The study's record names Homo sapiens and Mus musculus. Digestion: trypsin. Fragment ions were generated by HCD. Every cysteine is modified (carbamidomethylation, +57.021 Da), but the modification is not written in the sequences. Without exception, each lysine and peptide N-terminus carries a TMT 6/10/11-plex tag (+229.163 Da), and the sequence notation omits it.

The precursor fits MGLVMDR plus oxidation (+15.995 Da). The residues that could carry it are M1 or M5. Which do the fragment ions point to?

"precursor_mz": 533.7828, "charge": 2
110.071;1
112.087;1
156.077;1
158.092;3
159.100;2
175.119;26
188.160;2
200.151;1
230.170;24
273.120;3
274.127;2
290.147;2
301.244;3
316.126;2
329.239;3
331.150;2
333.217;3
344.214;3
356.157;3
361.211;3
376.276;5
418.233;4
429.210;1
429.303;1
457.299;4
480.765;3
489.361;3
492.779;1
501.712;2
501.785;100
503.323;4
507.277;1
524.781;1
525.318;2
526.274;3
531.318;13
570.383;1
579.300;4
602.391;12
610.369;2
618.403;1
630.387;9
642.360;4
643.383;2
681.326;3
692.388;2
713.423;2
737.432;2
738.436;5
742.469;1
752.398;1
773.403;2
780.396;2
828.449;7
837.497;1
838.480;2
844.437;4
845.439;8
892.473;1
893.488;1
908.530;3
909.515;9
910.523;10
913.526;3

The peptide is MGLVM(+15.99)DR; the site is M5. The ions b2 at 418.233, b3 at 531.318 and b4 at 630.387 fit M5 and not M1.

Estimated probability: 0.99
Fragment matches:
m/z 501.79: precursor-CH4SO(2+)
m/z 175.12: y1
m/z 230.17: whole tag
m/z 531.32: b3
m/z 602.39: a4
m/z 630.39: b4
m/z 828.45: b6-CH4SO
m/z 642.36: y6-CH4SO
m/z 503.32: a3
m/z 418.23: b2
m/z 158.09: y1-NH3
m/z 361.21: b1
m/z 333.22: a1
m/z 273.12: y2-NH3
m/z 713.42: b5-CH4SO
m/z 290.15: y2
m/z 112.09: immonium R-NH3
m/z 524.78: precursor-H2O(2+)